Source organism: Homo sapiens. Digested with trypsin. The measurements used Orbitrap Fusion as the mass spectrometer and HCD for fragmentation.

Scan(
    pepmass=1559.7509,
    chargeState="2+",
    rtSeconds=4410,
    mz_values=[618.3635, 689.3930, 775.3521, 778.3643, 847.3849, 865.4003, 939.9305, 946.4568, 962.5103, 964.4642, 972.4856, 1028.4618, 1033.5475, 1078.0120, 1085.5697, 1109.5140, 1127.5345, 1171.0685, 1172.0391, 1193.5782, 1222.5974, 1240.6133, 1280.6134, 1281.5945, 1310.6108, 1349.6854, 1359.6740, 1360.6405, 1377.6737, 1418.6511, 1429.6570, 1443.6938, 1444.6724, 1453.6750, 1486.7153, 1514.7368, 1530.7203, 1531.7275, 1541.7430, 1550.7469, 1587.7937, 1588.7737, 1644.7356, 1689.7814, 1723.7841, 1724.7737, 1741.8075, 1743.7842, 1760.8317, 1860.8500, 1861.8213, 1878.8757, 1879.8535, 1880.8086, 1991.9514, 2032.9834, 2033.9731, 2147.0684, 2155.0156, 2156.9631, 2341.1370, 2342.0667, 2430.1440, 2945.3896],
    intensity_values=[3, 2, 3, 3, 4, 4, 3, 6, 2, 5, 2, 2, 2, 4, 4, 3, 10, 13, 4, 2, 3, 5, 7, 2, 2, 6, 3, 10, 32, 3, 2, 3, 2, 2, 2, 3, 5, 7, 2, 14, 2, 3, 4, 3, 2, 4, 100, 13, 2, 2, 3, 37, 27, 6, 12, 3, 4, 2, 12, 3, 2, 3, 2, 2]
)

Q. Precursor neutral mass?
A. Subtract 1.00728 from the m/z and multiply the result by 2: 3117.487 Da.

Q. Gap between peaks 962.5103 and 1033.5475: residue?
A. The separation is 71.0372, consistent with alanine (A) at residue mass 71.0371.

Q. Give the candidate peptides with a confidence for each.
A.
1) VLADTYDSVYLHPNSYSC[Carbamidomethyl]AC[Carbamidomethyl]LASGSVLR - 99%

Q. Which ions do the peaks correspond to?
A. 1741.8075 y16, 1878.8757 y17, 1377.6737 b12, 1550.7469 precursor-H2O++, 1171.0685 y21++, 2155.0156 y19, 1991.9514 y18, 1127.5345 b10, 1360.6405 y24++, 1531.7275 y14 13C, 1280.6134 y12, 1349.6854 a12, 946.4568 b9-H2O, 964.4642 b9, 1240.6133 b11, 1530.7203 y14, 1724.7737 y16-NH3, 847.3849 b8-H2O, 865.4003 b8, 1078.0120 y19++, 1644.7356 y15, 1109.5140 b10-H2O, 1222.5974 b11-H2O, 939.9305 y17++, 618.3635 y6, 1443.6938 y13, 778.3643 b7, 1359.6740 b12-H2O, 2156.9631 b19, 1861.8213 y17-NH3, 1588.7737 b14, 1723.7841 y16-H2O, 1033.5475 y10, 1453.6750 y26++, 1444.6724 y26-H2O++, 689.3930 y7, 2341.1370 y21, 962.5103 y9, 1193.5782 y11, 1860.8500 y17-H2O